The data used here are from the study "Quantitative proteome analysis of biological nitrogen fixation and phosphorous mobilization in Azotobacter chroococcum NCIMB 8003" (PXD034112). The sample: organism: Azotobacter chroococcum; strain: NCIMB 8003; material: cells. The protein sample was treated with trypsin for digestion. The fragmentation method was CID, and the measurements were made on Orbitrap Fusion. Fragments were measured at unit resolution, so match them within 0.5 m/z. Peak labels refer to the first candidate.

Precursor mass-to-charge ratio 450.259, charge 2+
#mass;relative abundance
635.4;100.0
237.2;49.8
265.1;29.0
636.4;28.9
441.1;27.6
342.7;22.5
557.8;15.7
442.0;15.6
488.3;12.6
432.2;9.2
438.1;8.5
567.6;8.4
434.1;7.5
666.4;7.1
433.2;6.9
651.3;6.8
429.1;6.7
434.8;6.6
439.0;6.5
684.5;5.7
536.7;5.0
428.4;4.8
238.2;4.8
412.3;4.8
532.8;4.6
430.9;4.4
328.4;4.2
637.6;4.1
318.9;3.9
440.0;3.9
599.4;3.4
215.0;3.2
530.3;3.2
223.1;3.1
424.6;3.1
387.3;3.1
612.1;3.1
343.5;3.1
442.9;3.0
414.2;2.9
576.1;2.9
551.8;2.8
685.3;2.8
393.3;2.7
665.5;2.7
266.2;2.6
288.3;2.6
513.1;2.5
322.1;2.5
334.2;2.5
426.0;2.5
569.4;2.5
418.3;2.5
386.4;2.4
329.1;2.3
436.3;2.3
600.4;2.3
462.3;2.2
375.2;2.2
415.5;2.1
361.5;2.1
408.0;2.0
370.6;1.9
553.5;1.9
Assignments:
387.3	y3 +VLR
488.3	y4 +T
635.4	y5 +F
265.1	b2 +TY
412.3	b3 +F
237.2	a2
441.1	p-H2O++
636.4	y5 iso1
Plausible peptides:
* TYFTVLR 80%
* something else 20%
Neutral mass: 898.503 Da